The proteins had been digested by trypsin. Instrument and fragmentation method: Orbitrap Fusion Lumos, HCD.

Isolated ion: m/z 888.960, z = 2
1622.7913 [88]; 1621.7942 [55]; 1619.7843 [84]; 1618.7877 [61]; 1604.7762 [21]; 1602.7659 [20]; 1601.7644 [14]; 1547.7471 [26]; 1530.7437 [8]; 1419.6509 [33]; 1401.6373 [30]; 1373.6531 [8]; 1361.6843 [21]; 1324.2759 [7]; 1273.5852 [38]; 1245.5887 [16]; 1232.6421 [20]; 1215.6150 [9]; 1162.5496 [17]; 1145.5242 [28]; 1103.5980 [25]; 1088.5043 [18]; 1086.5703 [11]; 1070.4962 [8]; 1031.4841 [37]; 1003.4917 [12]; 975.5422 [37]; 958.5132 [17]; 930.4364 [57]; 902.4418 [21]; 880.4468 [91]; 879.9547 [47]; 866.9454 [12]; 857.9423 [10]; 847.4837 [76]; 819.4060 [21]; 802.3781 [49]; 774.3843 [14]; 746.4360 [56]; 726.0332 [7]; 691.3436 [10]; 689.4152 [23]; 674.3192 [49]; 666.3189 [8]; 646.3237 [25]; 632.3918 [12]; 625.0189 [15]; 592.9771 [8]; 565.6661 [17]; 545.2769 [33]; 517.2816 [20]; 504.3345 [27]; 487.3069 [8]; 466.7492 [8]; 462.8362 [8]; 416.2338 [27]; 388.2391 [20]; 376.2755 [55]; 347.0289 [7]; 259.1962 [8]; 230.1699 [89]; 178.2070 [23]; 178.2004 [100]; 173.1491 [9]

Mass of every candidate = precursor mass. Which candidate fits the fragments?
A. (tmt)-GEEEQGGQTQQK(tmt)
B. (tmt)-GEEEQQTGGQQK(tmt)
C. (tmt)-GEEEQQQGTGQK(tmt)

The answer is (tmt)-GEEEQQTGGQQK(tmt), option B. Count of matched b and y ions: 14 for A, 20 for B and 14 for C.

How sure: 0.99
Interpreted peaks: 376.28 -> y(1), 504.33 -> y(2), 632.39 -> y(3), 689.42 -> y(4), 746.44 -> y(5), 847.48 -> y(6), 975.54 -> y(7), 1103.60 -> y(8), 1232.64 -> y(9), 1361.68 -> y(10), 416.23 -> b(2), 545.28 -> b(3), 674.32 -> b(4), 802.38 -> b(5), 930.44 -> b(6), 1031.48 -> b(7), 1088.50 -> b(8), 1145.52 -> b(9), 1273.59 -> b(10), 1401.64 -> b(11), 487.31 -> y(2)-NH3, 958.51 -> y(7)-NH3, 1086.57 -> y(8)-NH3, 1215.62 -> y(9)-NH3, 1070.50 -> b(8)-H2O, 259.20 -> a(1), 388.24 -> a(2), 517.28 -> a(3), 646.32 -> a(4), 774.38 -> a(5), 902.44 -> a(6), 1003.49 -> a(7), 1245.59 -> a(10), 1373.65 -> a(11), 879.95 -> p-H2O(2+), 880.45 -> p-NH3(2+), 230.17 -> tag ion